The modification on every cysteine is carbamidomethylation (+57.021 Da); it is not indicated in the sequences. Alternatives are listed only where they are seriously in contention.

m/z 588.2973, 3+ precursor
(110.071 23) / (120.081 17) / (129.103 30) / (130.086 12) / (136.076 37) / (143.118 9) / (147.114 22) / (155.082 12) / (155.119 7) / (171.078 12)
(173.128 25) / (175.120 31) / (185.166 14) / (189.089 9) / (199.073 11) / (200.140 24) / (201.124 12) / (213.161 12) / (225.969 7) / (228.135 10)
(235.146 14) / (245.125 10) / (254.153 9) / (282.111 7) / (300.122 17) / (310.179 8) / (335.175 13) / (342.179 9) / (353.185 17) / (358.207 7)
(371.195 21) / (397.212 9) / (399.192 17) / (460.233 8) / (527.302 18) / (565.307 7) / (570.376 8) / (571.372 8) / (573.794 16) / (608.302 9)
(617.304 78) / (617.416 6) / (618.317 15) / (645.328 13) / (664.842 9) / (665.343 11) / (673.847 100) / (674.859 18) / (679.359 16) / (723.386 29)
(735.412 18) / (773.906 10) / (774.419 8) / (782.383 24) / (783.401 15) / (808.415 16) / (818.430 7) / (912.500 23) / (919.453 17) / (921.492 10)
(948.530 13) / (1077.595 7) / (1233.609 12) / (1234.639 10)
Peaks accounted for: 147.11 [y1], 310.18 [y2], 397.21 [y3], 645.33 [y5], 782.38 [y6], 919.45 [y7], 460.23 [y7++], 573.79 [y9++], 1233.61 [y10], 673.85 [y11++], 723.39 [y12++], 773.91 [y13++], 617.30 [b6], 129.10 [y1-H2O], 130.09 [y1-NH3], 608.30 [y10-H2O++], 664.84 [y11-H2O++], 665.34 [y11-NH3++], 808.42 [y14-H2O++], 199.07 [b2-H2O], 300.12 [b3-H2O], 399.19 [b4-H2O], 189.09 [a2], 173.13 [int(TV-CO)], 185.17 [int(VI-CO)], 200.14 [int(NL-CO)], 201.12 [int(TV)], 213.16 [int(VI)], 228.14 [int(NL)], 110.07 [imm H], 120.08 [imm F], 136.08 [imm Y]
Ranked matches:
1) ESTVISNLHHFTSYK | 0.99
Modifications: none | Formula: C79H119N21O25 | Bonds covered: 11 of 14 | Neutral mass: 1761.870 Da

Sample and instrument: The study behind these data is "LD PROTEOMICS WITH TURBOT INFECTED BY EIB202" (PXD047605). The sample under study is from Scophthalmus maximus. Sample details: material: liver lipid droplets; time: 48 hours post-injection; treatment: PBS injection (control). The proteins were cleaved with trypsin. The measurements used Q Exactive HF as the mass spectrometer and HCD for fragmentation.